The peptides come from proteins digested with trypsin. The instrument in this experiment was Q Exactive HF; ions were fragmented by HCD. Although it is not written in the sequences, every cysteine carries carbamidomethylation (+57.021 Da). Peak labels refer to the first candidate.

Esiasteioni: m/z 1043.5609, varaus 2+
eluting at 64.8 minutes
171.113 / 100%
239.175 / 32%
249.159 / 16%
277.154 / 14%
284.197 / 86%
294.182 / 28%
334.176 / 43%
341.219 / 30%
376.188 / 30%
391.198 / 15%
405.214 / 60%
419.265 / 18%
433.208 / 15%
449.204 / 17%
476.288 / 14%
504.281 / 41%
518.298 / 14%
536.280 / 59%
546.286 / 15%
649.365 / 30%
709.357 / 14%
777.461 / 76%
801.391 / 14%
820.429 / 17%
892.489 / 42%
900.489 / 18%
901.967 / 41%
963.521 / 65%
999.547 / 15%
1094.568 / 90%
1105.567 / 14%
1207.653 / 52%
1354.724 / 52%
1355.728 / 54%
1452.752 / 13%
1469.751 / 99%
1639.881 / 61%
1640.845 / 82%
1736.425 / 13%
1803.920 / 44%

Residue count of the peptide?
Its length is 18 residues.

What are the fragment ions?
b2 171.113; y2-NH3 277.154; b3 284.197; y2 294.182; internal-LYG 334.176; internal-IDF 376.188; y3-NH3 405.214; internal-GIDF 433.208; internal-YGID 449.204; a5 476.288; b5 504.281; y4 536.280; y5 649.365; y6 777.461; y14^2+ 820.429; y7 892.489; y15^2+ 901.967; y8 963.521; y9 1094.568; b10-H2O 1105.567; y10 1207.653; y11 1354.724; y11 isotope 1355.728; y12 1469.751

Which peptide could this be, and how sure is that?
VALYGIDFLMADKLNQFK, probability 0.99